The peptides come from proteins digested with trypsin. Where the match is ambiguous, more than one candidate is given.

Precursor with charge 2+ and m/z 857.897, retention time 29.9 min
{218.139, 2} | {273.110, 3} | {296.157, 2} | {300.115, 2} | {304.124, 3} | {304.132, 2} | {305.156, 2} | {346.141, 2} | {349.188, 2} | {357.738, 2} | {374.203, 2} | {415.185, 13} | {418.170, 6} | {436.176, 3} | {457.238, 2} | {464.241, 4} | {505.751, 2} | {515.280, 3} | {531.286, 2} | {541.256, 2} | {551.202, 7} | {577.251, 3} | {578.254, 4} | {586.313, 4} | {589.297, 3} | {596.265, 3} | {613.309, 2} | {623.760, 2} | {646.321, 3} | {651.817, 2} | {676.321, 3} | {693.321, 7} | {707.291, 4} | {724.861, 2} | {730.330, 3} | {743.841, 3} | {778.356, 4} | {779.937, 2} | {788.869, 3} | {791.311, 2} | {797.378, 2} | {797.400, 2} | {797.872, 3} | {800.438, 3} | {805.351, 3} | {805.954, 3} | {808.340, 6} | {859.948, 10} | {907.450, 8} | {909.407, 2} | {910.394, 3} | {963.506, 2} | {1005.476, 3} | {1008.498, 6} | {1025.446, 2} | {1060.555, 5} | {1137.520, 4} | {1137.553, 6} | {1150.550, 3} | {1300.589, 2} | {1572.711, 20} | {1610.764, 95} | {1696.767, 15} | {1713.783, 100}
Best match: AASGQYETTLQSEMAK (confidence 0.99)
Matched intensity: 20%
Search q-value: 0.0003
Precursor neutral mass: 1713.779 Da
Specificity: one end was not made by the enzyme
Residues whose order the peaks leave open: S3-Q5, T9-L10, S12-E13, M14-K16
Annotation: 349.188 (y3); 693.321 (y6); 907.450 (y8); 1008.498 (y9); 1137.553 (y10); 1300.589 (y11); 1572.711 (y14); 415.185 (b5); 578.254 (b6); 707.291 (b7); 808.340 (b8); 1150.550 (b11); 778.356 (y14-NH3^2); 791.311 (b8-NH3)